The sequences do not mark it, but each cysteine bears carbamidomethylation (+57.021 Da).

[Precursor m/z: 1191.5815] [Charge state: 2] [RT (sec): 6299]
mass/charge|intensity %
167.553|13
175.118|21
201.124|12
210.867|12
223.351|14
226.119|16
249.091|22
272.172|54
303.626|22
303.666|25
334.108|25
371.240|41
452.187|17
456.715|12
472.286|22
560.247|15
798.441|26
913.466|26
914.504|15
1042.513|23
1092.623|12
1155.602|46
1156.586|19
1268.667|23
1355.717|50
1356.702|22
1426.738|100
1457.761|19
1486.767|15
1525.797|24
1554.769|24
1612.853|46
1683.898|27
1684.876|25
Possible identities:
1. TYTM[+15.9949]GEASVASLLEDEQGIVPR, secure
Precursor error: +2.7 ppm | Intensity explained: 64% | Cleavages seen: 13 of 21 | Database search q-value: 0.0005 | Protein's organism: Homo sapiens
Matched peaks: 175.12 is y1; 272.17 is y2; 371.24 is y3; 798.44 is y7; 913.47 is y8; 1042.51 is y9; 1155.60 is y10; 1268.67 is y11; 1355.72 is y12; 1426.74 is y13; 1525.80 is y14; 1612.85 is y15; 1683.90 is y16; 201.12 is internal SL; 249.09 is internal TM[+15.9949]; 334.11 is internal M[+15.9949]GE

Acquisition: Species in the dataset: Caenorhabditis elegans and Homo sapiens. Digest: trypsin. The instrument in this experiment was Q Exactive HF; ions were fragmented by HCD.